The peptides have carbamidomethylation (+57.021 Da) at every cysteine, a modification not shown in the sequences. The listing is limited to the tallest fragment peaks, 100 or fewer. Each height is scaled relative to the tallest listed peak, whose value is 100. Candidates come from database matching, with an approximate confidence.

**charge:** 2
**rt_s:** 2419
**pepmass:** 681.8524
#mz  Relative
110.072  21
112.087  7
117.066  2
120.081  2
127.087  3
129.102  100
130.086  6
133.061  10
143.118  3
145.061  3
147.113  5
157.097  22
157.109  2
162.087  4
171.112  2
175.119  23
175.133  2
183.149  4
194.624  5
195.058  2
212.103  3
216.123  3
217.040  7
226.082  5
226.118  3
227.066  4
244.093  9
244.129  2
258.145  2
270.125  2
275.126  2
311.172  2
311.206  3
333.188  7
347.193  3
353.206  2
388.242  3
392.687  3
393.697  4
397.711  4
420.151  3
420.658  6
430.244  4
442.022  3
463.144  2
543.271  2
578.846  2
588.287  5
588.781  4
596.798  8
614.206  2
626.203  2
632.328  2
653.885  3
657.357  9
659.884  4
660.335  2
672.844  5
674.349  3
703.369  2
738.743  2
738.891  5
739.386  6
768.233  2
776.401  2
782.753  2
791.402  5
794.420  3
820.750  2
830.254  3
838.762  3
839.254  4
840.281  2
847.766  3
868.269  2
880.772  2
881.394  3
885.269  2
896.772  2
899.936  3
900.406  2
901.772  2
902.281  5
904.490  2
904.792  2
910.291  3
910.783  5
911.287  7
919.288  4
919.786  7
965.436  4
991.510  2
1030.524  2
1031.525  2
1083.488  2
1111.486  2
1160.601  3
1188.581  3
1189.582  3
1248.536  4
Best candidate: unidentified

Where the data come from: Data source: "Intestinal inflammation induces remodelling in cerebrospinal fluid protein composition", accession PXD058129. The origin of the sample is Mus musculus. Mice with colitis induced by dextran sodium sulfate were compared with control mice to test how peripheral intestinal inflammation changes cerebrospinal fluid protein composition. Label-free proteomics was run on single-animal CSF samples. Experimental condition: material: cerebrospinal fluid; extract: ENRICH-iST bead enrichment. Proteins were proteolysed with trypsin. The experiment used Q Exactive as its mass spectrometer.